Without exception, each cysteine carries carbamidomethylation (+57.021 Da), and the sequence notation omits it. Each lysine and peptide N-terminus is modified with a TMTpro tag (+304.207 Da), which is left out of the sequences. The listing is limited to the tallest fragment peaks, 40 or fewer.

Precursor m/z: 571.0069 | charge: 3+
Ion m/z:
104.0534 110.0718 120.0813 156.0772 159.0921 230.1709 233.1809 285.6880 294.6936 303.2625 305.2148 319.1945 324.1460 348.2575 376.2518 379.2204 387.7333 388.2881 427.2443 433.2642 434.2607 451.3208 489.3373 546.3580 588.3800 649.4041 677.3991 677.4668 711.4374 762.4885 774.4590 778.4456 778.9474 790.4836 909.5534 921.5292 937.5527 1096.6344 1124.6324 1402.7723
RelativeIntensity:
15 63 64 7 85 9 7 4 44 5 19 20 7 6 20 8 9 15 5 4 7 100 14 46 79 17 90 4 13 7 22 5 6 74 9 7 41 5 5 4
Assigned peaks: immonium M 104.05 | immonium H 110.07 | immonium F 120.08 | immonium W 159.09 | y2^2 294.69 | intact tag 305.21 | int(WH) 324.15 | a1 348.26 | b1 376.25 | y3-NH3^2 379.22 | y3^2 387.73 | y1 451.32 | b2 489.34 | b3 546.36 | y2 588.38 | a4 649.40 | b4 677.40 | a5 762.49 | y3 774.46 | b5 790.48 | a6 909.55 | y4 921.53 | b6 937.55
Proposed peptide: ALGMLFWHK
Confidence in the match: firm, 99%
Could also be: nothing close
Elemental formula: C70[13C]14H129N15[15N]4O16S
Mass error: +3.0 ppm
Explained intensity: 87%
Termini: one end was not made by the enzyme
Stretches of unproven order: none

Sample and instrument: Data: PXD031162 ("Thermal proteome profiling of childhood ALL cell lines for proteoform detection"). The sample originates from Homo sapiens. Experimental condition: material: cells; health: childhood B cell precursor acute lymphoblastic leukemia; extract: soluble protein after heat treatment; fraction: 57. The proteins underwent trypsin digestion. The peptide ions were fragmented by HCD; the mass spectrometer was Q Exactive HF.